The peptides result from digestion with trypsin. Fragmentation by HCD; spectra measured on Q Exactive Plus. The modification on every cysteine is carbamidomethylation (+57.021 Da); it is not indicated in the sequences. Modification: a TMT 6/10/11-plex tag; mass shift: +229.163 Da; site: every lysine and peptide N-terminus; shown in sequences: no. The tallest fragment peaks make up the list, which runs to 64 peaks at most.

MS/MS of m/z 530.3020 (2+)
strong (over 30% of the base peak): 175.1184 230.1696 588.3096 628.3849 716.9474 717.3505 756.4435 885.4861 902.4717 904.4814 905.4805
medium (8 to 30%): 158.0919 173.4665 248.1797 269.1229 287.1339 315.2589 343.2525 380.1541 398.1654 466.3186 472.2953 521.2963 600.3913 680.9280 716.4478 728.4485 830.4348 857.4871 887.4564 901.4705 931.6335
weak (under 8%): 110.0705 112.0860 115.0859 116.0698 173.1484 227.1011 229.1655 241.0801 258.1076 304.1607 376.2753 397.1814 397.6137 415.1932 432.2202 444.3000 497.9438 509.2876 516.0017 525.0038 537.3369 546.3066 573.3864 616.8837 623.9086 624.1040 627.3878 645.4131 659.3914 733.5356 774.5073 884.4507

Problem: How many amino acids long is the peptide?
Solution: 7 residues.

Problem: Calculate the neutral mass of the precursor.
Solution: (m/z − 1.00728) × 2 = 1058.589 Da.

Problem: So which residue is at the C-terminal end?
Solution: Arginine, R.

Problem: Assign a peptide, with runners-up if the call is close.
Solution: LEGVQER - good, 95%

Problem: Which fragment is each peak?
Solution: 112.0860 imm(R-NH3), 158.0919 y1-NH3, 175.1184 y1, 230.1696 whole tag, 287.1339 y2-NH3, 304.1607 y2, 315.2589 a1, 343.2525 b1, 415.1932 y3-NH3, 432.2202 y3, 444.3000 a2, 472.2953 b2, 521.2963 p-H2O++, 588.3096 y5, 600.3913 a4, 628.3849 b4, 717.3505 y6, 728.4485 a5, 756.4435 b5, 885.4861 b6
Likely interfering peptide: NTTIPTKK, 3+, precursor 530.68. Ions: 376.2753 y1, 546.3066 b3, 659.3914 b4, 733.5356 y2, 857.4871 b6, 931.6335 y4